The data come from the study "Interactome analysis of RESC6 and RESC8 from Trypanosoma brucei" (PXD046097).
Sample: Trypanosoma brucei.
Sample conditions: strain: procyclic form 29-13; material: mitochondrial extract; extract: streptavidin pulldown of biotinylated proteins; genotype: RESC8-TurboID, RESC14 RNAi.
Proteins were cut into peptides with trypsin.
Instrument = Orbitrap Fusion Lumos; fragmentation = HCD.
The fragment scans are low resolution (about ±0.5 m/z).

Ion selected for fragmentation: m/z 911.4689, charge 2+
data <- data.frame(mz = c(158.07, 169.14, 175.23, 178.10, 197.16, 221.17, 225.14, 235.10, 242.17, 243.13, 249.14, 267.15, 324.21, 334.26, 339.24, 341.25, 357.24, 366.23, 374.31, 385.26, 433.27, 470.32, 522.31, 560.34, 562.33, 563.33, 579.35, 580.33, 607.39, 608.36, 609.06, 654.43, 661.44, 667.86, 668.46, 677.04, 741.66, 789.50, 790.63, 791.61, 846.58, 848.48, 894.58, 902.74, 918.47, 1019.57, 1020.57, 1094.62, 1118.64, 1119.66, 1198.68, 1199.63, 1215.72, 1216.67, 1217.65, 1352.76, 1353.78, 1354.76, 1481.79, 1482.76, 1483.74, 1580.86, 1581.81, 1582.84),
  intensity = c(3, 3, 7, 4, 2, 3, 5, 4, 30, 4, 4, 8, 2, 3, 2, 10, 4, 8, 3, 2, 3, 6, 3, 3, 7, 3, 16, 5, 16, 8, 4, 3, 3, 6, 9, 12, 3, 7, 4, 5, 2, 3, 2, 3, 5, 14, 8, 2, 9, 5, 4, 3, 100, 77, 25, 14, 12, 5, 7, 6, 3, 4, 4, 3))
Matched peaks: y1 +R 175.23, y4 +C[Carbamidomethyl]QV 562.33, y5 +V 661.44, y6 +Q 789.50, y7 +E 918.47, y8 +T 1019.57, y9 +V 1118.64, y10 +P 1215.72, y11 +H 1352.76, y11²⁺ 677.04, y12 +E 1481.79, y12²⁺ 741.66, y13 +V 1580.86, b2 +LQ 242.17, b3 +V 341.25, b4 +E 470.32, b5 +H 607.39, y1-NH3 158.07, y3-NH3 385.26, y10-NH3 1198.68, b2-NH3 225.14, b3-NH3 324.21, a5 579.35, y4 M+1 563.33, y6 M+1 790.63, y8 M+1 1020.57, y9 M+1 1119.66, y10-NH3 M+1 1199.63, y10 M+1 1216.67, y11 M+1 1353.78, y12 M+1 1482.76, y13 M+1 1581.81
Suggested sequence: LQVEHPVTEQVC[Carbamidomethyl]QVR
Confidence: 99%
Modifications: carbamidomethylation on C12 | Formula: C77H128N24O25S | Calculated mass: 1820.9203 Da | Matched intensity: 73% | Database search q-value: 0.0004 | Taxon: Trypanosoma brucei | Neutral mass: 1820.923 Da | Order not shown by the fragments: L1-Q2, C12-V14